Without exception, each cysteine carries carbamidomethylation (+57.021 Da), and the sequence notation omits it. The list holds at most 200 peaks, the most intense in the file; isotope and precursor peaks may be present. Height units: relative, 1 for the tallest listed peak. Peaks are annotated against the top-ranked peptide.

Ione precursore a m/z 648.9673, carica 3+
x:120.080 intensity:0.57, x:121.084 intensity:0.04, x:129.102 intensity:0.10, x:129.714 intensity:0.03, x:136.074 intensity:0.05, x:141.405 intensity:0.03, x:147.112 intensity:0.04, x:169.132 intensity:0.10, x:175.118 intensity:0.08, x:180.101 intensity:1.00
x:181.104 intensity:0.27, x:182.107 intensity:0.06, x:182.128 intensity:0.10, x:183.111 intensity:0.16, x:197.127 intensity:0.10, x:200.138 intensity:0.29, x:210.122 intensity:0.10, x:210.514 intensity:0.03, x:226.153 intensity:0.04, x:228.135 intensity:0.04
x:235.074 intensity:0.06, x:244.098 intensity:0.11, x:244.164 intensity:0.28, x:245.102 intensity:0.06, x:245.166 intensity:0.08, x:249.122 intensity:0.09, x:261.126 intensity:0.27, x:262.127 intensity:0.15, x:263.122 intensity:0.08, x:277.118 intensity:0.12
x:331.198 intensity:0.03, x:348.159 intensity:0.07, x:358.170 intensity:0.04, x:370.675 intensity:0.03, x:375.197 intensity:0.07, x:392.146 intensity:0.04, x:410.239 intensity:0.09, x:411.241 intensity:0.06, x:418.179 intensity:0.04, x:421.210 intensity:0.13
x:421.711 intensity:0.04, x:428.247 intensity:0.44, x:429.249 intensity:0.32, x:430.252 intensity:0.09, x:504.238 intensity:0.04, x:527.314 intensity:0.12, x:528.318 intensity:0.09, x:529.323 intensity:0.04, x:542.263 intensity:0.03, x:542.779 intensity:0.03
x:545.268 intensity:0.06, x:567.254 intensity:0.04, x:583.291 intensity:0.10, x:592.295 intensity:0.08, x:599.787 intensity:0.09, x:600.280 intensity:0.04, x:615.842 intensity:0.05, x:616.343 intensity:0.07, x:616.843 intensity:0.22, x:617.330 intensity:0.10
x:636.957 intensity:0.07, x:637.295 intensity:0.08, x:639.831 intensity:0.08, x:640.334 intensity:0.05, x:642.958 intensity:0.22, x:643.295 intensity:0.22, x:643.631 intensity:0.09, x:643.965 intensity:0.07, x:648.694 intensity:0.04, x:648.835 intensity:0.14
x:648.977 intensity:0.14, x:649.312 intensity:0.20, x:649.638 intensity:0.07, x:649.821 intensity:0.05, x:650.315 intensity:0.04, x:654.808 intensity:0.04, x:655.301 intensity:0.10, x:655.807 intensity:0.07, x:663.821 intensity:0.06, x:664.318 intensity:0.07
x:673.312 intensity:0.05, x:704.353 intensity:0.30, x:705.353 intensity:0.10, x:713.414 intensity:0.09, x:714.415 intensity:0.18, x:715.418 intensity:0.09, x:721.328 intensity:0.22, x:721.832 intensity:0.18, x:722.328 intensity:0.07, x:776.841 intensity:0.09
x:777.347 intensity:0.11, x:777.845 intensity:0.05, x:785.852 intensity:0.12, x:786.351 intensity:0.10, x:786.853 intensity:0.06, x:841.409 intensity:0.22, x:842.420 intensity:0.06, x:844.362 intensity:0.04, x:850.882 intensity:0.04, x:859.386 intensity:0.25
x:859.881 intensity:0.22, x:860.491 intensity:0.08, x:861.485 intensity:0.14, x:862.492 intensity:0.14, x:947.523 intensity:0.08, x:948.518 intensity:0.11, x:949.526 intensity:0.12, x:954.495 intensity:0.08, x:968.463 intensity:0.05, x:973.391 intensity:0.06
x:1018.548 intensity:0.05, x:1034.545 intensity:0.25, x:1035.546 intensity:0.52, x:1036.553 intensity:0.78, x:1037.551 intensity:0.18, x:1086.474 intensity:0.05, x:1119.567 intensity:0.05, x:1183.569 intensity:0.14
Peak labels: 175.118: y1, 617.330: y5, 704.353: y6, 841.409: y7, 421.210: y7 2+, 954.495: y8, 542.263: y9 2+, 599.787: y10 2+, 663.821: y11 2+, 859.386: y14 2+, 228.135: b2, 375.197: b3, 504.238: b4, 721.328: b12 2+, 785.852: b13 2+, 654.808: y11-H2O 2+, 655.301: y11-NH3 2+, 850.882: y14-NH3 2+, 210.122: b2-H2O, 358.170: b3-NH3, 973.391: b8-H2O, 1086.474: b9-H2O, 776.841: b13-H2O 2+, 777.347: b13-NH3 2+, 200.138: a2, 642.958: precursor-H2O 3+, 392.146: internal FED, 120.080: imm. F, 121.084: imm. F 13C, 421.711: y7 2+ 13C, 643.295: precursor-H2O 3+ 13C, 643.631: precursor-H2O 3+ 13C2, 643.965: precursor-H2O 3+ 13C3, 655.807: y11-NH3 2+ 13C, 664.318: y11 2+ 13C, 705.353: y6 13C, 721.832: b12 2+ 13C, 722.328: b12 2+ 13C2, 777.845: b13-NH3 2+ 13C, 786.351: b13 2+ 13C, 786.853: b13 2+ 13C2, 859.881: y14 2+ 13C
Candidate: QVFEDQDELHSLEAER
Reliability: confident
Modifications: none | Formula: C82H125N23O32 | Calculated monoisotopic mass: 1943.8861 Da | Bonds covered: 13 of 15 | From protein: Beclin homolog (bec-1, Q22592) | Position in protein: 168-183 | Organism: Caenorhabditis elegans | Precursor neutral mass: 1943.880 Da

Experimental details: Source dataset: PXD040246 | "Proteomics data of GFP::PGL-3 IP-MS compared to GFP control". The sample derives from Caenorhabditis elegans. Sample conditions: material: embryos; treatment: heat stress (26 °C); extract: GFP-Trap immunoprecipitation. Digestion protease: trypsin. Instrument: Orbitrap Exploris 480, HCD.